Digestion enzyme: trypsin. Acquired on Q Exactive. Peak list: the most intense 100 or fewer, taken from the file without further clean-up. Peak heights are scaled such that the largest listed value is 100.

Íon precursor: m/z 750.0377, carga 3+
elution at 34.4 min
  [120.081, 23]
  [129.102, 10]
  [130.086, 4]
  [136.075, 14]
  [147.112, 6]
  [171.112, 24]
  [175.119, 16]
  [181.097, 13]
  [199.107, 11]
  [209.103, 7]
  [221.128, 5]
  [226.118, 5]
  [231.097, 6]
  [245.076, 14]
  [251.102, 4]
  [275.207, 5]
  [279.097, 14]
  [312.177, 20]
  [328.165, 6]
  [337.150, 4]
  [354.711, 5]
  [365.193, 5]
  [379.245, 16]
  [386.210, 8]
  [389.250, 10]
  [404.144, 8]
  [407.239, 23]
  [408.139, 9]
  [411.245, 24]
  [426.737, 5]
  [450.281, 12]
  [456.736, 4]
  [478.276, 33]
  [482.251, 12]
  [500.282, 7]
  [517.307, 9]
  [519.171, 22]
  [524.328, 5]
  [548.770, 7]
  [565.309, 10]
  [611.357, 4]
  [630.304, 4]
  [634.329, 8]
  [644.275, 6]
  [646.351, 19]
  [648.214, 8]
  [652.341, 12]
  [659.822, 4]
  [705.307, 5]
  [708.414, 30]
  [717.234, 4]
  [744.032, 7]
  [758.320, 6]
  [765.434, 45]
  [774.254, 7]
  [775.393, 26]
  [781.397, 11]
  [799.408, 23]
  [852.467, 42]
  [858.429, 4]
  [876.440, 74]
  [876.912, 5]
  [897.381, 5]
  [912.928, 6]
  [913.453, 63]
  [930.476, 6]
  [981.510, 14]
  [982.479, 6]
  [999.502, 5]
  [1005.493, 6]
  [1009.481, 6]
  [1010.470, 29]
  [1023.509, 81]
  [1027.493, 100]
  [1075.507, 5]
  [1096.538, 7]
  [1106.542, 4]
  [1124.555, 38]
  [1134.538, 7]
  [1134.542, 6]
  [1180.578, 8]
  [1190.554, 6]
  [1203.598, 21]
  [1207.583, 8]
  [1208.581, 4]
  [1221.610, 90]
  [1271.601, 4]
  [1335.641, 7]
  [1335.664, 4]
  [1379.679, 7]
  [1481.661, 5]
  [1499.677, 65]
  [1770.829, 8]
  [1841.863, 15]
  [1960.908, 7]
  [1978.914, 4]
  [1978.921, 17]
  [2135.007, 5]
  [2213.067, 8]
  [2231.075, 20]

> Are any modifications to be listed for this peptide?
No, nothing to report.

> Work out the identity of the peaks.
y1 (147.112); y2 (275.207); y3 (389.250); y4 (517.307); y5 (646.351); y6 (775.393); y7 (876.440); y8 (1023.509); y10 (1221.610); y11 (1335.641); y15 (1770.829); y16 (1841.863); y17 (1978.921); y19 (2135.007); b2 (171.112); b4 (407.239); b5 (478.276); b6 (565.309); b7 (652.341); b8 (799.408); b9 (913.453); b10 (1027.493); b11 (1124.555); y1-H2O (129.102); y1-NH3 (130.086); y4-NH3 (500.282); y7-H2O (858.429); y8-H2O (1005.493); y10-H2O (1203.598); y11-NH3++ (659.822); y15-H2O++ (876.912); y16-NH3++ (912.928); y17-H2O (1960.908); b7-H2O (634.329); b8-H2O (781.397); b10-H2O (1009.481); b10-NH3 (1010.470); b11-H2O (1106.542); b12-H2O (1207.583); a4 (379.245); a5 (450.281); a10 (999.502); prec-H2O+++ (744.032); int. PT-H2O (181.097); int. PT (199.107); int. HA (209.103); int. TE (231.097); int. GVHA (365.193); int. PTFTEE (705.307); F immonium (120.081); b12-H2O iso1 (1208.581)

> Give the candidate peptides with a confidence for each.
* IGVHASSFNNPTFTEEQNKK, 0.99

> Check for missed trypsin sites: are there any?
Yes, 1: after K19.

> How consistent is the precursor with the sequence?
The calculated m/z is 750.0379, so the error is -0.3 ppm.